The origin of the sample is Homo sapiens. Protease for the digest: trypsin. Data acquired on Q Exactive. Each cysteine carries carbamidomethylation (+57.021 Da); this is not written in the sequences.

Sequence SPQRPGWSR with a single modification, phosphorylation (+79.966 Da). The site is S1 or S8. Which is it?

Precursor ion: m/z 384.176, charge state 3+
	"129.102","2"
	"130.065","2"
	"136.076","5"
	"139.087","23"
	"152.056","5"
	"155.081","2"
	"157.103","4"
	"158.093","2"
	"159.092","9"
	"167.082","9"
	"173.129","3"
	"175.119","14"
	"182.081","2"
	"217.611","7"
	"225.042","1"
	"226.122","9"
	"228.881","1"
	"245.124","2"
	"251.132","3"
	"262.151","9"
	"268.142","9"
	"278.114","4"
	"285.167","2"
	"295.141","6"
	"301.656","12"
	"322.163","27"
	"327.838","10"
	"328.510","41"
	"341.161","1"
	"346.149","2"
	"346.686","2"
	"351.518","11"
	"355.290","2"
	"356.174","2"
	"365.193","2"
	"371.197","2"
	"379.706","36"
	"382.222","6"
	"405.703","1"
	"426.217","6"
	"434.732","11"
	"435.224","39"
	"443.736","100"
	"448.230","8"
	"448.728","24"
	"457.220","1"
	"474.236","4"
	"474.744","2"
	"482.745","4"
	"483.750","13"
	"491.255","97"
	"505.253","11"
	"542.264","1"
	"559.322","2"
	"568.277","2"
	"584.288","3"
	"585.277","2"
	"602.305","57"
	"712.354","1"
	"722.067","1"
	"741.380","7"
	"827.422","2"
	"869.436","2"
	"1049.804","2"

y6++ at 379.706, y7++ at 443.736 and y5+ at 602.305 will fit S1 but will not fit S8. The modification is on S1: S(+79.97)PQRPGWSR.

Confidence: 0.99
What each peak is:
* 443.736 = y7++
* 602.305 = y5+
* 328.510 = y8+++
* 435.224 = y7-NH3++
* 379.706 = y6++
* 175.119 = y1+
* 483.750 = y8-NH3++
* 301.656 = y5++
* 351.518 = prec-H3PO4+++
* 434.732 = y7-H2O++
* 505.253 = y4+
* 167.082 = b2-H3PO4+
* 159.092 = imm(W)
* 262.151 = y2+
* 226.122 = b4-H3PO4++
* 448.230 = y3+
* 741.380 = y6-NH3+
* 295.141 = b3-H3PO4+
* 382.222 = int. PQR
* 584.288 = y5-H2O+
* 285.167 = int. QR
* 869.436 = y7-NH3+
* 158.093 = y1-NH3+
* 371.197 = y6-NH3++
* 245.124 = y2-NH3+
* 585.277 = y5-NH3+
* 155.081 = int. PG
* 341.161 = int. PGW